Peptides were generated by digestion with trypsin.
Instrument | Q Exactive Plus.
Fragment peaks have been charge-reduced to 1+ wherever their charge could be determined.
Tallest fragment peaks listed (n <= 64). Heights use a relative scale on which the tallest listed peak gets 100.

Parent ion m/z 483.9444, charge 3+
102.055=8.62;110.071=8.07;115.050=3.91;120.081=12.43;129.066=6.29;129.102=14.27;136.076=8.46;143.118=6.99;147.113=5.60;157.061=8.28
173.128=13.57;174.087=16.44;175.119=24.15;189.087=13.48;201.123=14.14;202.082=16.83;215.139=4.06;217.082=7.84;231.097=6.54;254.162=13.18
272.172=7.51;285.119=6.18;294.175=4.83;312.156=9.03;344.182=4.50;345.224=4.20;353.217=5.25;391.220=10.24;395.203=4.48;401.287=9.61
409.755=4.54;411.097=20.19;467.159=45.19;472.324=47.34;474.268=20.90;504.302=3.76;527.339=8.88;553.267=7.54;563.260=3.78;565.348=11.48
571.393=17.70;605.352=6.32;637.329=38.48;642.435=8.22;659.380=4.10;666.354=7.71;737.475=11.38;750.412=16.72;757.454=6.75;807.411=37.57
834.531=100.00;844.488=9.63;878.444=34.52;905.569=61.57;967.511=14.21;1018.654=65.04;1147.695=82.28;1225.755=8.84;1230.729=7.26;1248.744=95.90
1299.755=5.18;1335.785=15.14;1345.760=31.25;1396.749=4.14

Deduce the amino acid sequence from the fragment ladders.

The neutral mass of the precursor (m/z 483.9444, 3+) is 1448.811 Da.

Reading from the C-terminal end, the y series starts at water plus a proton (19.018):
y1 175.119: +156.101 = R
y? 527.339: +352.220 = a gap, not read here
y? 737.475: +210.136 = a gap that could be L/I + P
y? 834.531: +97.056 = P
y? 905.569: +71.038 = A
y? 1018.654: +113.085 = L/I
y? 1147.695: +129.041 = E
y? 1248.744: +101.049 = T
y? 1335.785: +87.041 = S
From: last y ion; to: whole peptide (MH+); difference: 114.03 = N

Combined: NSTELAP(210.136 Da)(352.220 Da)R. These steps give only the mass of each gap. I and L are not distinguished.

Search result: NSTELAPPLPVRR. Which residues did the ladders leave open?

- PL: calculated 210.137, observed 210.136
- PVR: calculated 352.222, observed 352.220
The whole peptide comes to 1448.810 Da, against 1448.811 measured.

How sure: 99%
Identified fragments:
102.06 E immonium
174.09 a2
175.12 y1
189.09 int(ST)
202.08 b2
231.10 int(TE)
285.12 b3-H2O
344.18 int(TEL)
527.34 y4
565.35 y10-H2O++
659.38 y12-H2O++
737.48 y6
834.53 y7
905.57 y8
1018.65 y9
1147.70 y10
1230.73 y11-H2O
1248.74 y11
1335.79 y12